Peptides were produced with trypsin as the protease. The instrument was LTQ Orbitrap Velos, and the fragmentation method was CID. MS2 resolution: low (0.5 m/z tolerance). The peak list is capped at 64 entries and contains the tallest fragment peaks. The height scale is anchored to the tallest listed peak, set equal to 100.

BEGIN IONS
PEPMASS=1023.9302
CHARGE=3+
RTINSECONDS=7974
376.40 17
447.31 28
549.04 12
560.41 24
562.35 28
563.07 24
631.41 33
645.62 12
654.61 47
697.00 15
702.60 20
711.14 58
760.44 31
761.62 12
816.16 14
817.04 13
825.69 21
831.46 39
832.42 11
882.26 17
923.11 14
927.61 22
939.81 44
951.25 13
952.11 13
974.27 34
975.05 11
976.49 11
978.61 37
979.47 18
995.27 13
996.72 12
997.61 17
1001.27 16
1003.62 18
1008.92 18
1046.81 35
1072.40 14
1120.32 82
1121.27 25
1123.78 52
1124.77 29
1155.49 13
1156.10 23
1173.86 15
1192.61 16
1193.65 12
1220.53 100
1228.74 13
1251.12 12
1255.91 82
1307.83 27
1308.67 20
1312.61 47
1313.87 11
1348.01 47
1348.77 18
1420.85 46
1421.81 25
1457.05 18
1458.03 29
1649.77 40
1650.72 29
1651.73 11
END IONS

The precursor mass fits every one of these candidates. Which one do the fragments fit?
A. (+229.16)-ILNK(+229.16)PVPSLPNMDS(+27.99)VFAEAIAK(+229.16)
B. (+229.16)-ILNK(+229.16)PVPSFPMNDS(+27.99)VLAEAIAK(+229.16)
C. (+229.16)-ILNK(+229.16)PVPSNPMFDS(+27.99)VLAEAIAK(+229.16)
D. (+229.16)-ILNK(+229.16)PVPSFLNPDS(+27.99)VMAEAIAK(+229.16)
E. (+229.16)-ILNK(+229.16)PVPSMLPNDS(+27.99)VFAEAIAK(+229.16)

(A)
The counts of b and y ions that match are 31 for A, 21 for B, 26 for C, 21 for D and 29 for E.

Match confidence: 90%
Marked peaks:
ion	m/z
y1	376.40
y2	447.31
y3	560.41
b6²⁺	562.35
y4	631.41
b8²⁺ or y10²⁺	654.61
b9²⁺	711.14
y5	760.44
y5 isotope	761.62
y13²⁺	825.69
y6	831.46
y6 isotope	832.42
b12²⁺ or y14²⁺	882.26
b4	927.61
b13²⁺	939.81
y16²⁺	974.27
y7	978.61
y7 isotope	979.47
a5	996.72
b15²⁺	1046.81
y18²⁺	1072.40
b16²⁺	1120.32
b6	1123.78
b6 isotope	1124.77
b17²⁺	1156.10
y9	1192.61
y9 isotope	1193.65
b18²⁺	1220.53
y19²⁺	1251.12
b19²⁺	1255.91
b8 or y20²⁺	1307.83
b20²⁺	1312.61
b21²⁺	1348.01
b9	1420.85
b9 isotope	1421.81
y13	1649.77
y13 isotope	1650.72